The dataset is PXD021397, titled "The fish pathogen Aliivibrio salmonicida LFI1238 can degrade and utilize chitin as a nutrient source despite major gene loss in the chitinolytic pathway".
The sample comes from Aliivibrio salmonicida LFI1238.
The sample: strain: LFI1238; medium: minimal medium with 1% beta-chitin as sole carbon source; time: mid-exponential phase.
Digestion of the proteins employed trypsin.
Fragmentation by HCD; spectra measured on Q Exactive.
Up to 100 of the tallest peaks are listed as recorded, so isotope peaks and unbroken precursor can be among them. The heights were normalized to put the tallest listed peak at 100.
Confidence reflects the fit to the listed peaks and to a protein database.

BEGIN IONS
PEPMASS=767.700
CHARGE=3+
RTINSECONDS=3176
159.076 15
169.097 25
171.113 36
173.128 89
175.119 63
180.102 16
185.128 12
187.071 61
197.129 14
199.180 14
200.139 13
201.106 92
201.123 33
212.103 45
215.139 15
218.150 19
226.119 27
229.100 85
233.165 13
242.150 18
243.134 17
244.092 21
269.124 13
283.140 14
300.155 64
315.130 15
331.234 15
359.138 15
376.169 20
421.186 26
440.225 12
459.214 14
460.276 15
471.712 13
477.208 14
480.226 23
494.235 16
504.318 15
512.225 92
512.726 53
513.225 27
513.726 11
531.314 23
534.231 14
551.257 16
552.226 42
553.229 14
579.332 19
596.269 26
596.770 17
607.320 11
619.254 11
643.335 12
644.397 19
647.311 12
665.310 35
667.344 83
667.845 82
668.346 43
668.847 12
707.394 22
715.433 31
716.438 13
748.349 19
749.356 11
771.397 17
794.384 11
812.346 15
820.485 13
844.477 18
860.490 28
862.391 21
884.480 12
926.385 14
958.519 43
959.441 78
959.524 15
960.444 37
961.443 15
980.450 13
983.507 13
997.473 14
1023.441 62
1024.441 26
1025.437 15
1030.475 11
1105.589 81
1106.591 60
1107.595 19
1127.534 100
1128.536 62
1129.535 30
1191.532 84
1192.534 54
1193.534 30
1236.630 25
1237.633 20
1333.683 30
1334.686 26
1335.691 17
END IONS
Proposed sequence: GELFGPNGPQLPAPNM(+15.99)LMMDR
Estimated probability: 99%
Modified residues: oxidation on M16
Matched intensity: 46%
Backbone bonds with an ion: 11 of 20
Protein match: 3-hydroxydecanoyl-[acyl-carrier-protein] dehydratase (fabA, B6ELS3)
Position in protein: 19-39
Precursor neutral mass: 2300.078 Da
Stretches of unproven order: G1-E2, F4-Q10, P12-A13, M19-D20
Matched peaks: y1 +R 175.12; y3 +MD 421.19; y4 +M 552.23; y5 +L 665.31; y6 +M(+15.99) 812.35; y7 +N 926.39; y8 +P 1023.44; y8^2 512.23; y10 +PA 1191.53; y10^2 596.27; b2 +GE 187.07; b3 +L 300.16; b10 997.47; y6-CH4SO 748.35; y7-CH4SO 862.39; y8-CH4SO 959.44; y8-CH4SO^2 480.23; y9-CH4SO 1030.48; y10-CH4SO 1127.53; b10-NH3 980.45; a2 159.08; internal GPN 269.12; internal GPQ 283.14; internal PNM(+15.99) 359.14; internal PNGPQ 494.24; internal PNGPQL 607.32; y8^2 13C 512.73; y8^2 13C2 513.23; y8^2 13C3 513.73; y4 13C 553.23; y10^2 13C 596.77; y6-CH4SO 13C 749.36; y8-CH4SO 13C 960.44; y8-CH4SO 13C2 961.44; y8 13C 1024.44; y8 13C2 1025.44; y10-CH4SO 13C 1128.54; y10-CH4SO 13C2 1129.54; y10 13C 1192.53; y10 13C2 1193.53
Further peaks fit a co-eluting peptide: TVPMFNEALAELAK [z=2] - b2 201.12; y2 218.15; y3 331.23; y4 460.28; y5 531.31; y6 644.40; y7 715.43; y8 844.48; y9 958.52; y10 1105.59; y11 1236.63; y12 1333.68